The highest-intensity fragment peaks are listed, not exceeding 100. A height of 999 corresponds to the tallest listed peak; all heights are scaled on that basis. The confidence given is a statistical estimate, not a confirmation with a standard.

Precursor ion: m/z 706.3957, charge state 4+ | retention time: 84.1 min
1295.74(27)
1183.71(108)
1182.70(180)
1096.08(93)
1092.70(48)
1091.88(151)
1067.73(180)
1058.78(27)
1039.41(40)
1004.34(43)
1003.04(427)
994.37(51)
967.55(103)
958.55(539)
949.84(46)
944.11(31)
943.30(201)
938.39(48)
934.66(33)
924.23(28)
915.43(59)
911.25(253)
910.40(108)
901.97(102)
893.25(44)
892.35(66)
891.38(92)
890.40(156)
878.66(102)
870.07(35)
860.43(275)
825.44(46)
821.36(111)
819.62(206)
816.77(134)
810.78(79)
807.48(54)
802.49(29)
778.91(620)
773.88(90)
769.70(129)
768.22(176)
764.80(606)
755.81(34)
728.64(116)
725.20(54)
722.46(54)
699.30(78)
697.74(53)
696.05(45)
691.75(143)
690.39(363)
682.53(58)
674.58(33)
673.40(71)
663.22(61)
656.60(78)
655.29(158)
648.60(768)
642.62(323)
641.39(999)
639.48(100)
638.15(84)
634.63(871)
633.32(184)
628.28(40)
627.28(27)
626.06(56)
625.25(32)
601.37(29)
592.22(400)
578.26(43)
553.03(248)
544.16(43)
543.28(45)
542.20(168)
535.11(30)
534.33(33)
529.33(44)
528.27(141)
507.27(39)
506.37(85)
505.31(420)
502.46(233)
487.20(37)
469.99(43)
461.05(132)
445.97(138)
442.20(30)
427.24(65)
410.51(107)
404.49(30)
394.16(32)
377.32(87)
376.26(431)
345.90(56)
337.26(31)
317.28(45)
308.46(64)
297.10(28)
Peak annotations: y1 = 376.26 | y1 isotope = 377.32 | y5++ = 410.51 | y6++ = 445.97 | y7++ = 502.46 | y2 = 505.31 | y2 isotope = 506.37 | b3 = 528.27 | b3 isotope = 529.33 | y8++ = 553.03 | y3 = 633.32 | y9++ = 634.63 | b10-H2O++ = 639.48 | b4 = 641.39 | b10++ = 648.60 | y4-NH3 = 673.40 | y4-NH3 isotope = 674.58 | y4 = 690.39 | y11++ = 764.80 | b12++ = 778.91 | b6-H2O = 807.48 | y12++ = 821.36 | b6 = 825.44 | b13++ = 860.43 | y13++ = 878.66 | y6 = 890.40 | y6 isotope = 891.38 | b14++ = 910.40 | y14++ = 943.30 | b16++ = 1003.04 | y17++ = 1091.88 | b18++ = 1096.08 | b9 = 1182.70 | b9 isotope = 1183.71 | b10 = 1295.74
Leading candidate: (tmt)-QGLLPSLEDLLFYTIAEGQEK(tmt) 99%
Mods: a TMT 6/10/11-plex tag on the N-terminus and a TMT 6/10/11-plex tag on K21; Chemical formula: C124[13C]8H210N26[15N]2O39; Mass error: +0.6 ppm; Explained intensity: 61%; Backbone bonds with an ion: 16 of 20; Taxon: Homo sapiens; Stretches of unproven order: Q1-L3, P5-S6, L11-F12

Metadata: Organism of origin: Homo sapiens. Proteins were subjected to digestion with trypsin. Fragmentation: CID; instrument: Orbitrap Fusion. Fragment m/z values are accurate only to about 0.5.